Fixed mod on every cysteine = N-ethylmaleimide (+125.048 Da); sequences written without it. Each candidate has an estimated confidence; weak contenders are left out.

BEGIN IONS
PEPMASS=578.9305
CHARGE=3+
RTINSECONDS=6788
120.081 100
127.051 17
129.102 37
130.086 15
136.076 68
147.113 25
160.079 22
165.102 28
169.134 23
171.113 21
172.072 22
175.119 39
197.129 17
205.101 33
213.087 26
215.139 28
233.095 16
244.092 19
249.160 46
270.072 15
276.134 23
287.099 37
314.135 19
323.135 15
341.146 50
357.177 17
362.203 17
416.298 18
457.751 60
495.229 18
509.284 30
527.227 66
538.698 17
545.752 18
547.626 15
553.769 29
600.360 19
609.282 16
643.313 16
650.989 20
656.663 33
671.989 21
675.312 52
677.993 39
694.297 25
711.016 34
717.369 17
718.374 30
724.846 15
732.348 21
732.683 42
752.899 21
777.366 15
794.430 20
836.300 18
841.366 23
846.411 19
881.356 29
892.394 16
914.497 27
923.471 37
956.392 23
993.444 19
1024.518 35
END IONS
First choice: GNDVNELM(+15.99)EAFHSQK
Certainty: confident
Modifications: oxidation on M8
Elemental formula: C72H111N21O27S
Monoisotopic mass: 1733.7679 Da
Precursor mass error: +1.0 ppm
Explained intensity: 27%
Cleavages seen: 9 of 14
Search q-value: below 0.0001
Precursor neutral mass: 1733.770 Da
Order taken from the database: G1-N2, N5-E6, A10-H12, S13-Q14
Interpreted peaks: 147.11 (y1 +K), 362.20 (y3 +SQ), 717.37 (y6 +AFH), 846.41 (y7 +E), 993.44 (y8 +M(+15.99)), 553.77 (y9²⁺ +L), 675.31 (y11²⁺ +NE), 724.85 (y12²⁺ +V), 172.07 (b2 +GN), 287.10 (b3 +D), 129.10 (y1-H2O), 130.09 (y1-NH3), 609.28 (y10-H2O²⁺), 643.31 (y11-CH4SO²⁺), 270.07 (b3-NH3), 357.18 (internal NEL), 120.08 (immonium F)

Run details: Taxon: Drosophila melanogaster. Sample conditions: strain: S2R+; material: cells; genotype: control knockdown (lacZ dsRNA). Protease used: trypsin. Acquisition: HCD on Q Exactive Plus.